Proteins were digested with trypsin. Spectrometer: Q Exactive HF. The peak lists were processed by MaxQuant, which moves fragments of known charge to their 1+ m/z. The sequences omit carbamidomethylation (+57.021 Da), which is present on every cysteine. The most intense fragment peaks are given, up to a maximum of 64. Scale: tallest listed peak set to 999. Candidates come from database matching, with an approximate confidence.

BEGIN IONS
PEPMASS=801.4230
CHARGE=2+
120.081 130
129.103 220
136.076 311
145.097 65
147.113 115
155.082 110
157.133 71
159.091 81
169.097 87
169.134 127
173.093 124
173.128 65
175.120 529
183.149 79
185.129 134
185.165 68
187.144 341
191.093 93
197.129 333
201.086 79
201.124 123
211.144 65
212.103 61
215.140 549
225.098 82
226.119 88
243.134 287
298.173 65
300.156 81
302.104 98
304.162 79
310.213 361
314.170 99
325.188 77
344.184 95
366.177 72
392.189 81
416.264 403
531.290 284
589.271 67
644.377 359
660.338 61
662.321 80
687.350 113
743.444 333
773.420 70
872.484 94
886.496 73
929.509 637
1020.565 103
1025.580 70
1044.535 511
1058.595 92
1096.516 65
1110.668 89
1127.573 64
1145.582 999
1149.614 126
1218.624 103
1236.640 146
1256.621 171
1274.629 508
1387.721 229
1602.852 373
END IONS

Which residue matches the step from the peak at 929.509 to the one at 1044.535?
The peaks are 115.026 apart, matching aspartate (D) with residue mass 115.027.

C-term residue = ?
That is arginine (R).

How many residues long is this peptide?
Length: 15 residues.

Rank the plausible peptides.
LTLETDGEVLDAAVR [0.99]

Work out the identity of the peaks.
175.12,y1
187.14,a2
197.13,b2-18
215.14,b2
243.13,int(LE)
300.16,int(LDA)
310.21,b3-18
344.18,int(TLE)
416.26,y4
531.29,y5
644.38,y6
743.44,y7
872.48,y8
929.51,y9
1044.54,y10
1127.57,y11-18
1145.58,y11
1256.62,y12-18
1274.63,y12
1387.72,y13

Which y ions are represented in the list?
y1, y4, y5, y6, y7, y8, y9, y10, y11, y12 and y13.

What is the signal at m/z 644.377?
It is y6 at m/z 644.377: the last 6 residues (LDAAVR), charge 1+.

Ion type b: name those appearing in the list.
b2.

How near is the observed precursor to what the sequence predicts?
The m/z should be 801.4227 in theory, so the error is +0.4 ppm.